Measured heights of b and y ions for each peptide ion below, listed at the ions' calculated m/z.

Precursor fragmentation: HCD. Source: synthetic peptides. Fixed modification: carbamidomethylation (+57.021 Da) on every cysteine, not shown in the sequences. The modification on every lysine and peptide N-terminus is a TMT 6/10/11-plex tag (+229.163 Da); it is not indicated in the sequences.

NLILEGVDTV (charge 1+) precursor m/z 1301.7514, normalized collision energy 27
[
344.213; 14 b1,
457.297; 33 b2,
570.381; 91 b3,
683.465; 67 b4,
732.377; 4 y7,
812.508; 100 b5,
869.529; 41 b6,
958.546; 2 y9,
968.598; 78 b7,
1083.625; 81 b8,
1184.672; 34 b9
]

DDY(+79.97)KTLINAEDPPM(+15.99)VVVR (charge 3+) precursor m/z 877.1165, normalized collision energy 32
[
175.119; 8 y1,
274.187; 1 y2,
345.197; 6 b1,
373.256; 1 y3,
407.236; 3 y7++,
460.224; 7 b2,
472.324; 1 y4,
530.759; 2 b4++,
581.283; 4 b5++,
637.825; 16 b6++,
694.367; 24 b7++,
751.389; 14 b8++,
786.907; 10 b9++,
813.465; 60 y7,
851.429; 15 b10++,
908.942; 100 b11++,
928.492; 2 y8,
957.469; 1 b12++,
1057.535; 2 y9,
1085.563; 1 y16++,
1128.572; 1 y10,
1242.615; 3 y11,
1355.699; 1 y12,
1816.877; 1 b11
]

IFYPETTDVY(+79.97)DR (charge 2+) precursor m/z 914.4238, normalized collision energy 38
[
175.119; 67 y1,
290.146; 6 y2,
343.254; 100 b1,
490.323; 93 b2,
533.176; 7 y3,
632.244; 62 y4,
653.386; 57 b3,
747.271; 9 y5,
848.319; 6 y6,
879.481; 13 b5,
949.366; 17 y7,
1175.462; 52 y9,
1196.604; 12 b8,
1295.672; 4 b9,
1338.525; 9 y10,
1485.593; 18 y11,
1653.729; 6 b11
]

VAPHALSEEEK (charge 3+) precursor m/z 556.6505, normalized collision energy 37
[
317.697; 100 b4++,
329.239; 4 b1,
353.216; 46 b5++,
376.276; 23 y1,
400.276; 42 b2,
409.758; 4 b6++,
453.274; 3 b7++,
482.263; 10 y6++,
497.328; 33 b3,
505.318; 14 y2,
517.782; 1 y7++,
582.317; 1 b9++,
634.361; 21 y3,
705.424; 3 b5,
763.404; 12 y4,
850.436; 35 y5,
963.520; 13 y6,
1034.557; 6 y7
]

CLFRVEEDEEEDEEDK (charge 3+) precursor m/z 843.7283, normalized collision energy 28
[
376.276; 48 y1,
390.201; 5 b1,
403.731; 3 b4++,
491.303; 15 y2,
503.285; 3 b2,
517.786; 15 b6++,
582.308; 14 b7++,
620.345; 16 y3,
639.821; 100 b8++,
704.342; 21 b9++,
749.388; 37 y4,
768.864; 19 b10++,
833.385; 26 b11++,
864.415; 18 y5,
890.898; 80 b12++,
955.420; 17 b13++,
993.457; 7 y6,
1019.941; 10 b14++,
1070.492; 3 y15++,
1077.455; 46 b15++,
1122.500; 5 y7,
1251.543; 13 y8
]

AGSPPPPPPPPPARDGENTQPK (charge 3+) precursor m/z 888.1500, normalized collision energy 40
[
301.207; 18 b1,
358.229; 27 b2,
376.276; 9 y1,
445.261; 100 b3,
473.328; 50 y2,
542.314; 13 b4,
601.387; 3 y3,
639.366; 6 b5,
702.435; 4 y4,
721.383; 7 y11++,
769.910; 19 y12++,
816.478; 5 y5,
818.436; 34 y13++,
830.954; 2 b15++,
866.963; 60 y14++,
915.489; 51 y15++,
964.015; 28 y16++,
1002.542; 18 y7,
1012.542; 9 y17++,
1117.569; 3 y8,
1441.760; 6 y11,
1538.812; 6 y12,
1635.865; 13 y13,
1732.918; 11 y14,
1829.971; 9 y15,
1927.023; 4 y16
]

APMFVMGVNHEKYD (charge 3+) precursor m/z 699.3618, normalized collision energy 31
[
301.207; 66 b1,
398.260; 4 b2,
460.737; 92 y5++,
517.759; 77 y6++,
529.301; 32 b3,
567.293; 22 y7++,
595.804; 45 y8++,
654.366; 79 y3,
657.338; 37 b10++,
661.324; 37 y9++,
676.369; 100 b4,
710.858; 8 y10++,
721.860; 43 b11++,
775.437; 97 b5,
783.409; 90 y4,
784.392; 27 y11++,
898.439; 30 y13++,
906.478; 25 b6,
920.468; 43 y5,
963.499; 57 b7,
1034.510; 41 y6,
1062.568; 24 b8,
1176.611; 26 b9,
1190.600; 16 y8,
1321.641; 8 y9
]

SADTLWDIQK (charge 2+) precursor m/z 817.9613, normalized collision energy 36
[
317.202; 19 b1,
376.276; 48 y1,
388.239; 14 b2,
503.266; 100 b3,
504.334; 42 y2,
604.314; 44 b4,
617.418; 72 y3,
717.398; 52 b5,
732.445; 34 y4,
903.477; 20 b6,
918.525; 38 y5,
1018.504; 92 b7,
1031.609; 12 y6,
1131.588; 21 b8,
1132.656; 42 y7,
1247.683; 9 y8,
1259.647; 16 b9,
1318.720; 11 y9
]

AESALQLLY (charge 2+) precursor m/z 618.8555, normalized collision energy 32
[
182.081; 4 y1,
295.165; 9 y2,
430.250; 1 b2,
517.282; 3 b3,
588.319; 60 b4,
701.403; 36 b5,
829.462; 100 b6,
942.546; 34 b7,
1055.630; 1 b8
]

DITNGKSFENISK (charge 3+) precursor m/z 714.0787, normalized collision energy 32
[
345.197; 45 b1,
376.276; 100 y1,
458.281; 32 b2,
463.308; 75 y2,
544.329; 23 b6++,
559.329; 15 b3,
576.392; 28 y3,
587.845; 33 b7++,
661.379; 35 b8++,
673.372; 20 b4,
690.435; 53 y4,
725.901; 83 b9++,
734.432; 45 y9++,
782.922; 48 b10++,
791.454; 20 y10++,
819.477; 25 y5,
839.464; 27 b11++,
841.978; 43 y11++,
882.980; 17 b12++,
898.520; 40 y12++,
1053.578; 20 y7
]

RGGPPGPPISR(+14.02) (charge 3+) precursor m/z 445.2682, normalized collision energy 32
[
189.135; 45 y1,
193.639; 7 b1++,
222.150; 4 b2++,
243.655; 9 y4++,
250.661; 24 b3++,
276.167; 4 y2,
292.182; 60 y5++,
299.187; 60 b4++,
347.714; 25 b5++,
369.219; 4 y7++,
376.224; 78 b6++,
389.251; 6 y3,
417.745; 13 y8++,
424.751; 42 b7++,
473.277; 21 b8++,
486.303; 100 y4,
500.314; 8 b3,
529.819; 45 b9++,
573.335; 33 b10++,
583.356; 47 y5,
597.367; 2 b4,
640.378; 42 y6,
737.430; 44 y7,
751.441; 22 b6,
834.483; 5 y8,
891.505; 3 y9,
948.526; 2 y10
]

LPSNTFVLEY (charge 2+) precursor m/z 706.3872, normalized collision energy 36
[
182.081; 16 y1,
311.124; 3 y2,
343.254; 34 b1,
440.307; 2 b2,
527.339; 8 b3,
641.382; 31 b4,
742.430; 100 b5,
889.498; 97 b6,
988.567; 48 b7,
1101.651; 6 b8,
1230.693; 2 b9
]

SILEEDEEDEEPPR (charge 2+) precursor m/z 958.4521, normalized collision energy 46
[
175.119; 72 y1,
272.172; 20 y2,
317.202; 94 b1,
369.224; 100 y3,
430.286; 48 b2,
498.267; 11 y4,
543.370; 29 b3,
627.310; 19 y5,
672.413; 24 b4,
742.337; 5 y6,
801.456; 9 b5,
871.379; 3 y7,
916.482; 20 b6,
1000.422; 6 y8,
1045.525; 5 b7,
1115.449; 2 y9,
1174.568; 1 b8,
1244.491; 1 y10,
1289.595; 5 b9
]